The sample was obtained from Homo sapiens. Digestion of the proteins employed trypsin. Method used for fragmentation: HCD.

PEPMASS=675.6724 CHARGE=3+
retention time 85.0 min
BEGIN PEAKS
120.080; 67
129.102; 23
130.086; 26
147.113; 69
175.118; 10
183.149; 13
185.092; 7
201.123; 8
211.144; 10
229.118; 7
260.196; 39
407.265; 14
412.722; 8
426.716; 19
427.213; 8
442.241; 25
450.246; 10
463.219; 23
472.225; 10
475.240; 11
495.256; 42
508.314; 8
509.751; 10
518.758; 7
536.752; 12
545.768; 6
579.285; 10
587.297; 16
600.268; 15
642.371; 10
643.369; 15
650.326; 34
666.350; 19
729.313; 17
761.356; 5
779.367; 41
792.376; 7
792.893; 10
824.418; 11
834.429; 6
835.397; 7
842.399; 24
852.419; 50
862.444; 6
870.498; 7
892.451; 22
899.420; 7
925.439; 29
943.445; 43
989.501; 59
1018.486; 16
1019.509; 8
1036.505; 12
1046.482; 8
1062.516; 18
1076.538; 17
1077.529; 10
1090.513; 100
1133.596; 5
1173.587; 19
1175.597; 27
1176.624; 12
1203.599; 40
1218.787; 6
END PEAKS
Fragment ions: 175.12 [y1 +R], 450.25 [y3 +FQ], 579.29 [y4 +E], 650.33 [y5 +A], 779.37 [y6 +E], 892.45 [y7 +L], 989.50 [y8 +P], 495.26 [y8^2+], 1076.54 [y9 +S], 1173.59 [y10 +P], 587.30 [y10^2+], 442.24 [b3 +(ac)-KRD], 852.42 [b7], 426.72 [b7^2+], 475.24 [b8^2+ +P], 1036.51 [b9 +S], 518.76 [b9^2+], 761.36 [y6-H2O], 835.40 [b7-NH3], 1018.49 [b9-H2O], 509.75 [b9-H2O^2+], 183.15 [int(PL-CO)], 185.09 [int(PS)], 211.14 [int(PL)], 120.08 [immonium F]
Leading candidate: (ac)-KRDPPSEPSPLEAEFQR
Certainty: 98%
PTMs: acetylation on the N-terminus | Precursor mass error: -0.5 ppm | Bond coverage: 10 of 16 | Protein match: Receptor-type tyrosine-protein phosphatase C (PTPRC, P08575) | Observed mass: 2023.995 Da | Residues whose order the peaks leave open: K1-D3, P4-E7, F15-Q16